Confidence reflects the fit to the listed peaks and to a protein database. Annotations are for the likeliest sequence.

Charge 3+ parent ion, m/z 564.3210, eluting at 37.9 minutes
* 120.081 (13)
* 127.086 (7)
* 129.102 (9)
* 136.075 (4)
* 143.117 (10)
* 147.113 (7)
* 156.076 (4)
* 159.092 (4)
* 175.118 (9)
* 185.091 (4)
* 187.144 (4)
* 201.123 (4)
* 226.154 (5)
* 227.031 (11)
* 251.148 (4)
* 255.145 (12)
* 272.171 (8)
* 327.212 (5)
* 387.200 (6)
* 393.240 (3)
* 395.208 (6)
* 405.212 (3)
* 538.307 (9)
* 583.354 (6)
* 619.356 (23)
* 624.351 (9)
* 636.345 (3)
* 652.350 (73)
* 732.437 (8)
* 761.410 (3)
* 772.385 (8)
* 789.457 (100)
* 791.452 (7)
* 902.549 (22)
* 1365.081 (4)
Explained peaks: 120.081 -> F immonium | 175.118 -> y1 | 201.123 -> internal IS | 251.148 -> internal HI | 255.145 -> y2-NH3 | 272.171 -> y2 | 327.212 -> b2 | 395.208 -> b6++ | 405.212 -> internal GISF | 538.307 -> b4 | 619.356 -> y5 | 624.351 -> a5 | 652.350 -> b5 | 732.437 -> y6 | 772.385 -> b6-NH3 | 789.457 -> y7 | 902.549 -> y8
Sequences that fit:
- [Carbamidomethyl]-RLPNNHIGISFIPR	0.75
- something else	0.25
Precursor neutral mass: 1689.941 Da

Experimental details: The sample was prepared from Homo sapiens. Recorded for this sample: strain: HepG2-NTCP-K7; material: cell extract; time: 5 min; extract: streptavidin bead pull-down, urea elution. Proteolytic enzyme: trypsin. Measured on Orbitrap Exploris 480 (HCD).